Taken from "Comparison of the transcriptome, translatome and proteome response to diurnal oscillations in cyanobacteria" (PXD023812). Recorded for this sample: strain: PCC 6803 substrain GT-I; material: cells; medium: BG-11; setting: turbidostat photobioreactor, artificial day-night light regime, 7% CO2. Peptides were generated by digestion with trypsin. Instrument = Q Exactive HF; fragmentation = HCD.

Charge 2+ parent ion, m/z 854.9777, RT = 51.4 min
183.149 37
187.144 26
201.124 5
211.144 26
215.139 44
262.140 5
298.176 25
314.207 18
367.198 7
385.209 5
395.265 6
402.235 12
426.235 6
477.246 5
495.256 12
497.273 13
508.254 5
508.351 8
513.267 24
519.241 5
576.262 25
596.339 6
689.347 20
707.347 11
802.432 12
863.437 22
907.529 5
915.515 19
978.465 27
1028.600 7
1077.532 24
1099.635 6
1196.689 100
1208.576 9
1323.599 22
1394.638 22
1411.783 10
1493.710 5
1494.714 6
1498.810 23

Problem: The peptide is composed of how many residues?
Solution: It contains 17 residues.

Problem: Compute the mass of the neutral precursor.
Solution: The value is 1707.941 Da, the product of (m/z − 1.00728) and 2.

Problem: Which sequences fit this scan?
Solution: PLSSQPAILIIGGAEDK
Match probability: 0.99

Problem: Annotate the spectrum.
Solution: 183.149 is a2, 201.124 is internal LS, 211.144 is b2, 262.140 is y2, 298.176 is b3, 367.198 is b4-H2O, 385.209 is b4, 395.265 is internal PAIL, 495.256 is b5-H2O, 508.351 is internal PAILI, 513.267 is b5, 519.241 is y5, 576.262 is y6, 689.347 is y7, 802.432 is y8, 907.529 is b9, 915.515 is y9, 1028.600 is y10, 1099.635 is y11, 1196.689 is y12, 1411.783 is y14, 1498.810 is y15

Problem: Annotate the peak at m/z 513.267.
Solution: At m/z 513.267: b5, corresponding to the first 5 residues (PLSSQ), charge 1+.

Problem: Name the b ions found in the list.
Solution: b2, b3, b4, b5 and b9.

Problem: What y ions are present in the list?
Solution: y2, y5, y6, y7, y8, y9, y10, y11, y12, y14 and y15.